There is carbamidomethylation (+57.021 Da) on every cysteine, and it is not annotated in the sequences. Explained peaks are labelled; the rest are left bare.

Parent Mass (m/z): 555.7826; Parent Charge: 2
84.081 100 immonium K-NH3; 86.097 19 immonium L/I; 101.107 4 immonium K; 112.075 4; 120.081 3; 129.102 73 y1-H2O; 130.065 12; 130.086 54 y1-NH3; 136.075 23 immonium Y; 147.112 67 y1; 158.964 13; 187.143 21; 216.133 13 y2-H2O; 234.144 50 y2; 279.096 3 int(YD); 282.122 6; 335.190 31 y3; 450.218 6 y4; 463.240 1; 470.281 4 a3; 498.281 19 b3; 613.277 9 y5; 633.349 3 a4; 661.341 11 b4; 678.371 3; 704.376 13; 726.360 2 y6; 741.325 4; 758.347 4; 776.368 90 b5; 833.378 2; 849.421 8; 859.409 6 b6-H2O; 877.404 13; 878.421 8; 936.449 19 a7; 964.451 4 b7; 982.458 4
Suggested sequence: (+42.01)-RWIYDTSK
Probability correct: 0.85
Calculated monoisotopic mass: 1109.5506 Da | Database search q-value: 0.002 | Stretches of unproven order: R1-W2

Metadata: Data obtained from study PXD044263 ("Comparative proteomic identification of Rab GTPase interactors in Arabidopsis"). The sample was prepared from Arabidopsis thaliana. The sample: strain: Col-0; material: roots; treatment: naphthyl acetic acid; dose: 5 µM; time: 3 days after treatment (17 days growth); medium: 0.3x Murashige and Skoog, 1% sucrose, liquid; extract: anti-GFP co-immunoprecipitation of crosslinked microsomes. Protein digestion was performed with trypsin. The instrument was Q Exactive.